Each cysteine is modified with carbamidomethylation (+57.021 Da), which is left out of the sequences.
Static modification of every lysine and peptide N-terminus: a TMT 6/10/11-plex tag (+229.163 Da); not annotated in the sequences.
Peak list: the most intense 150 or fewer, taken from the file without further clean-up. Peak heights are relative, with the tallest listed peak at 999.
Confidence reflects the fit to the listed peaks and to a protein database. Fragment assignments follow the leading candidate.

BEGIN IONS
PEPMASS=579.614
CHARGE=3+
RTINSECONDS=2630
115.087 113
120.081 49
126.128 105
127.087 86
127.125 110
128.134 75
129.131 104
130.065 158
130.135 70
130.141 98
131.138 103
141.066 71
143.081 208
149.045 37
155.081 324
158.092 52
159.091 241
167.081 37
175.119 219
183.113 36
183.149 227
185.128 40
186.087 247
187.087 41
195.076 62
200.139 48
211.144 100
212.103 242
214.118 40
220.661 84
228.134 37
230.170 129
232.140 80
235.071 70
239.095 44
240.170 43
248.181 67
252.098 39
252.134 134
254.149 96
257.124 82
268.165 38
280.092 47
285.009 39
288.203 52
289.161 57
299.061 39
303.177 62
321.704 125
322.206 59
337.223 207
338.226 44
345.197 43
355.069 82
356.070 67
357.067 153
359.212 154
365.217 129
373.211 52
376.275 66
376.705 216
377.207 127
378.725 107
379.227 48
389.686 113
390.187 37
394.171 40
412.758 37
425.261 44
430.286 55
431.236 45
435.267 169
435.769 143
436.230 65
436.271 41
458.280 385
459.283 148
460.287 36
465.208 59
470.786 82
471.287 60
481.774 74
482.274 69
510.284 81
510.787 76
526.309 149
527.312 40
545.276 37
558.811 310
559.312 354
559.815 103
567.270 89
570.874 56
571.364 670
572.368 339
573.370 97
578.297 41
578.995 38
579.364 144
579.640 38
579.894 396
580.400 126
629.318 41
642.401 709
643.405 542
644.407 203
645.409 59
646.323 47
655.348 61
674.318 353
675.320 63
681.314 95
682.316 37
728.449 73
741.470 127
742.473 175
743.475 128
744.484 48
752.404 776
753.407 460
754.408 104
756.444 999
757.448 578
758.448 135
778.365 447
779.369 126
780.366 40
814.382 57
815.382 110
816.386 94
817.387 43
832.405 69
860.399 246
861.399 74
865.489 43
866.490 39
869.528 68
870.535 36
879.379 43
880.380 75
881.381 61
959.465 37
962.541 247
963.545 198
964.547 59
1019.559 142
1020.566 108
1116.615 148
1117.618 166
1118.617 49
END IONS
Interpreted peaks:
  120.081 imm(F)
  126.128 reporter ion
  127.125 reporter ion
  128.134 reporter ion
  129.131 reporter ion
  130.135 reporter ion
  130.141 reporter ion
  131.138 reporter ion
  158.092 y1-NH3
  159.091 imm(W)
  175.119 y1
  230.170 intact tag
  232.140 y2
  289.161 y3
  359.212 b1
  389.686 y7 2+
  390.187 y7 2+ 13C
  436.230 y4
  545.276 b3
  567.270 y5
  646.323 a4
  674.318 b4
  675.320 b4 13C
  681.314 y6
  682.316 y6 13C
  778.365 y7
  779.369 y7 13C
  780.366 y7 13C2
  832.405 a5
  860.399 b5
  861.399 b5 13C
  959.465 b6
Rank 1: EEGEWVPNMFGGR - almost certain, 99%
Modifications: only the fixed ones; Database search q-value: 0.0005; Protein: 1,4-alpha-glucan branching enzyme GlgB (glgB, A0A6P1ZLC7); Protein positions: 326-338; Taxon: Oceanidesulfovibrio marinus
Probable second peptide in the scan: EVLANLAAANPGPLPETHLR [z=4] - y2 288.203, y3 425.261, b2 458.280, y4 526.309, b3 571.364, b4 642.401, y5 655.348, y6 752.404, b5 756.444, y7 865.489, b6 869.528, y8 962.541, y9 1019.559, y10 1116.615

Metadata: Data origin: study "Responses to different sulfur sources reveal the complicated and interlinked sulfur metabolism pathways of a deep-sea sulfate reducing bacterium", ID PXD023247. Organism: Oceanidesulfovibrio marinus. Experimental condition: run type: fraction series; strain: CS1; material: cells. The proteins had been digested by trypsin. Data were collected with HCD fragmentation on Q Exactive Plus.